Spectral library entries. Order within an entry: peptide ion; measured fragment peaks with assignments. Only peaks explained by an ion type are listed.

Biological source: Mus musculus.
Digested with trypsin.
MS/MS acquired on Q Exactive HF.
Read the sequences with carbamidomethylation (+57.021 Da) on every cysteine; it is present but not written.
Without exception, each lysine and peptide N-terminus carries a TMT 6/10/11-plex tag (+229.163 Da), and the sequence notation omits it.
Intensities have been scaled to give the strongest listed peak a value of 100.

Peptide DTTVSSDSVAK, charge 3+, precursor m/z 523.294
> 147.077 4 <int SS-CO>
> 157.061 7 <int SS-H2O>
> 159.113 11 <int VS-CO>
> 175.072 5 <int SS>
> 185.056 3 <int SD-H2O>
> 187.108 1 <int VS>
> 203.067 6 <int SD>
> 230.171 18 <intact tag>
> 272.088 13 <int SSD-H2O>
> 290.098 4 <int SSD>
> 345.197 11 <b1>
> 376.276 34 <y1>
> 418.251 4 <a2>
> 428.235 1 <b2-H2O>
> 446.246 14 <b2>
> 447.314 100 <y2>
> 519.298 10 <a3>
> 529.282 18 <b3-H2O>
> 546.382 11 <y3>
> 547.294 52 <b3>
> 618.367 12 <a4>
> 628.352 5 <b4-H2O>
> 633.414 9 <y4>
> 646.362 33 <b4>
> 705.400 2 <a5>
> 715.384 9 <b5-H2O>
> 733.395 12 <b5>
> 802.414 3 <b6-H2O>
> 820.428 3 <b6>
> 917.445 1 <b7-H2O>
> 935.453 13 <b7>
> 1004.476 14 <b8-H2O>
> 1022.485 3 <b8>
Probability: 0.99